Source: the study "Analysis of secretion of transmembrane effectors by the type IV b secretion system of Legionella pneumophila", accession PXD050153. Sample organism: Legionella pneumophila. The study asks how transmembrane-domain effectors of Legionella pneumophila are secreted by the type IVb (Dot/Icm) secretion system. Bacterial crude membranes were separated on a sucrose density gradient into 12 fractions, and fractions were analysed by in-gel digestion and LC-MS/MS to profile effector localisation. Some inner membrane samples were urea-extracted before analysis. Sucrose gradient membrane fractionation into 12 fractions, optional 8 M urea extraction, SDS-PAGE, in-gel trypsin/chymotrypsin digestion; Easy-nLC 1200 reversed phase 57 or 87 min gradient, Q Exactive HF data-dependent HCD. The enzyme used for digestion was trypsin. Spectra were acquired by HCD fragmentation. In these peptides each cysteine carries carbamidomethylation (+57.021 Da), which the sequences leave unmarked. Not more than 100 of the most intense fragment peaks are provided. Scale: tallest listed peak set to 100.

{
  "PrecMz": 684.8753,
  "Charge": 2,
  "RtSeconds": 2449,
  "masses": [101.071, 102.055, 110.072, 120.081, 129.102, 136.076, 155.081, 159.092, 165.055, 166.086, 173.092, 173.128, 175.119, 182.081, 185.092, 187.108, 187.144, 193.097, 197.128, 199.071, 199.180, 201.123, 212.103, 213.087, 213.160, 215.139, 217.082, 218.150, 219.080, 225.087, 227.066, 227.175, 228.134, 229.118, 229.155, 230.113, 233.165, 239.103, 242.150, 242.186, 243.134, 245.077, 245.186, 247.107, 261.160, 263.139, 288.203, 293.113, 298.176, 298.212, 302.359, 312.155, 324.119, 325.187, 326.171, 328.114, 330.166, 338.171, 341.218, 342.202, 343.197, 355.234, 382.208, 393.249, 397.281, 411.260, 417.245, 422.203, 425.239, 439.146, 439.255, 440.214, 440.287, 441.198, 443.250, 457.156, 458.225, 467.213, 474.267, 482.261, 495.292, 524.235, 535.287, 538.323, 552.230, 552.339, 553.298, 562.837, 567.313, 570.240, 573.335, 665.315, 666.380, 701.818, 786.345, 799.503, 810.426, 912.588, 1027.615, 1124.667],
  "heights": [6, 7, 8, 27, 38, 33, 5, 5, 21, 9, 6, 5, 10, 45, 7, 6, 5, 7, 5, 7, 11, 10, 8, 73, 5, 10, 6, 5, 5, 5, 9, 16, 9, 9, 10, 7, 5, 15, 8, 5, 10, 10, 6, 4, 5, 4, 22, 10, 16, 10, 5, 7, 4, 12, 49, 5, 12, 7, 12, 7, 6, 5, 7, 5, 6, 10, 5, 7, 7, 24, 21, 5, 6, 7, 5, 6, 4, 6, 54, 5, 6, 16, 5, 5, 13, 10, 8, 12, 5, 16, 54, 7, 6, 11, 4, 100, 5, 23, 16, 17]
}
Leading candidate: EDPDIILVGELR [99%]
Precursor mass error: +4.7 ppm; Bond coverage: 9 of 11; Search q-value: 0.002; Observed mass: 1367.736 Da; Stretches of unproven order: E1-D2
Fragment annotation:
ion	m/z
a1	102.055
y1	175.119
a2	217.082
b2-H2O	227.066
b2	245.077
y2	288.203
b3-H2O	324.119
internal-PDI	326.171
internal-DPD	328.114
internal-DII	342.202
y3	417.245
b4-H2O	439.146
internal-PDII	439.255
internal-DPDI	441.198
b4	457.156
y4	474.267
b5-H2O	552.230
internal-PDIIL	552.339
y10²⁺	562.837
b5	570.240
y5	573.335
b6-H2O	665.315
y7	799.503
y8	912.588
y9	1027.615
y10	1124.667